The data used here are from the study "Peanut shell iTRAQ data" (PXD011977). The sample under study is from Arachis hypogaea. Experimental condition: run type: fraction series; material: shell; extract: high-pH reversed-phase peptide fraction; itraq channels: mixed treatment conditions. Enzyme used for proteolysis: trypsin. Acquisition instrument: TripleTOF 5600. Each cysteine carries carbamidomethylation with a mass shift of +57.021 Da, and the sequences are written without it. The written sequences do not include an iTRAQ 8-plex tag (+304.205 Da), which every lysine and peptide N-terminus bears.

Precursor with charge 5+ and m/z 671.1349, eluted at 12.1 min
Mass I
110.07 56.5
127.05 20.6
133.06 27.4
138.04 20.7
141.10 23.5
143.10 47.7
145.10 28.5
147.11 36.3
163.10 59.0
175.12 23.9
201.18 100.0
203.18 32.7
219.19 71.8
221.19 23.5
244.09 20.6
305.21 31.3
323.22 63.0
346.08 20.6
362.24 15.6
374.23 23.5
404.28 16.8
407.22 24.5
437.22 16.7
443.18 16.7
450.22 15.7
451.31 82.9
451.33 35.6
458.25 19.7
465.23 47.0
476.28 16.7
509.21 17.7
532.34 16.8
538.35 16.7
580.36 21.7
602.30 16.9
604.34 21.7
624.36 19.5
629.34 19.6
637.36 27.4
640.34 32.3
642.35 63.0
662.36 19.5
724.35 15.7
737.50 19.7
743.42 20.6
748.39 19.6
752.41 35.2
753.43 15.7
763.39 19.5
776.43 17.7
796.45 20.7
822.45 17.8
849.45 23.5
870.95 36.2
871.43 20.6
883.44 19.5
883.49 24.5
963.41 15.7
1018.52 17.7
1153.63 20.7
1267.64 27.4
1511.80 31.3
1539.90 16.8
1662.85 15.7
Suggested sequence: KSQDSEIDGGDADDDAAVAMN[+0.9840]GEK
Confidence in the match: 80%
Other candidates: something else (prob. 20%)
Measured neutral mass: 3350.638 Da
Labelled peaks: 451.31 [y1], 642.35 [b6++], 870.95 [b11++], 752.41 [y4], 305.21 [tag ion], 1511.80 [b8], 580.36 [y2], 737.50 [b1], 883.44 [y5]